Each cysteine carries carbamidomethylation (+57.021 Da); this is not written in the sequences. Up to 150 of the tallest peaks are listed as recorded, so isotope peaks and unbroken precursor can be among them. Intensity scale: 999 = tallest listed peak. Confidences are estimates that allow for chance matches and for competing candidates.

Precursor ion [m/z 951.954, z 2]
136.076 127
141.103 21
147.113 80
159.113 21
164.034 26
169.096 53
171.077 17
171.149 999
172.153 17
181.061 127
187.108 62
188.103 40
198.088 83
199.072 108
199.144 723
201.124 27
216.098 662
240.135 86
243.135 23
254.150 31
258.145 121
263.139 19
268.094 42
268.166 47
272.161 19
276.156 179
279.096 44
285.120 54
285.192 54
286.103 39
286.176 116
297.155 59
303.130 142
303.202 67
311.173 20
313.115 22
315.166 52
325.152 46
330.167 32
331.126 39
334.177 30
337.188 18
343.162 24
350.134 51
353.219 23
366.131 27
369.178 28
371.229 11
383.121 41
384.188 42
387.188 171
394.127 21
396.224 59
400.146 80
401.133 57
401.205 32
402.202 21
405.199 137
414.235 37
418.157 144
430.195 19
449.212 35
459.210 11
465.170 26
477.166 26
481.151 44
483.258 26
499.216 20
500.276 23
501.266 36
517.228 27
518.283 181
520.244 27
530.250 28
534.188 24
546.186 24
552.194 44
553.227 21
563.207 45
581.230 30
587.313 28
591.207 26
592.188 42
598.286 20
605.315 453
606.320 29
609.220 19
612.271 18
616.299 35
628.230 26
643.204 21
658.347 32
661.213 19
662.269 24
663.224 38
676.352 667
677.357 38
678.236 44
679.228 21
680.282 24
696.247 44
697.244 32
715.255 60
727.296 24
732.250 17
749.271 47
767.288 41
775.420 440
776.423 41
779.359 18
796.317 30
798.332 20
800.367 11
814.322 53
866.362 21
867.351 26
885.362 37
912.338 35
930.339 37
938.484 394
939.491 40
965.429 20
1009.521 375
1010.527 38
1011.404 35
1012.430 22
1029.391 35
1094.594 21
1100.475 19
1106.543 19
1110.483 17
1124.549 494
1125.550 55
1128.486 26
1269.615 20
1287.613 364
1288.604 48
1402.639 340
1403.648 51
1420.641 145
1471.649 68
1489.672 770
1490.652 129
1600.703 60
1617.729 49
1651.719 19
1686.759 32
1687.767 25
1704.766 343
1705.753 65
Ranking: {"VVSQSDYDAYVASLEEK": "99%"}
Mods: none; Formula: C83H127N19O32; Precursor neutral mass: 1901.893 Da
Assignments: imm(Y) = 136.076, y1 = 147.113, VS-CO internal = 159.113, VS-H2O internal = 169.096, a2 = 171.149, a2 isotope = 172.153, VS internal = 187.108, SQ-CO internal = 188.103, SQ-H2O internal = 198.088, b2 = 199.144, SL internal = 201.124, SQ internal = 216.098, LE internal = 243.135, ASL-H2O internal = 254.150, y2-H2O = 258.145, YV internal = 263.139, b3-H2O = 268.166, ASL internal = 272.161, y2 = 276.156, DY internal = 279.096, SQS-H2O internal = 285.120, b3 = 286.176, VSQ-H2O internal = 297.155, SQS internal = 303.130, QSD-H2O internal = 313.115, VSQ internal = 315.166, SLE internal = 330.167, QSD internal = 331.126, AYV internal = 334.177, YDA internal = 350.134, SDY internal = 366.131, VASL internal = 371.229, y3-H2O = 387.188, DYD internal = 394.127, b4-H2O = 396.224, ASLE internal = 401.205, VSQS internal = 402.202, y3 = 405.199, b4 = 414.235, SQSD internal = 418.157, SLEE internal = 459.210, b5-H2O = 483.258, y4-H2O = 500.276, b5 = 501.266, y4 = 518.283, b6-H2O = 598.286, y5 = 605.315, y5 isotope = 606.320, b6 = 616.299, y6-H2O = 658.347, y6 = 676.352, y6 isotope = 677.357, y7 = 775.420, y7 isotope = 776.423, b7 = 779.359, y14-H2O++ = 800.367, y8 = 938.484, y8 isotope = 939.491, b9 = 965.429, y9 = 1009.521, y9 isotope = 1010.527, y10-H2O = 1106.543, b10-H2O = 1110.483, y10 = 1124.549, y10 isotope = 1125.550, b10 = 1128.486, y11 = 1287.613, y12 = 1402.639, y12 isotope = 1403.648, y13-H2O = 1471.649, y13 = 1489.672, y14-NH3 = 1600.703, y14 = 1617.729, y15-H2O = 1686.759, y15-H2O isotope = 1687.767, y15 = 1704.766

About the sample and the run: Organism: Microbacterium sp. Sample conditions: strain: HG3. The protein sample was treated with trypsin for digestion. Spectra from Q Exactive HF.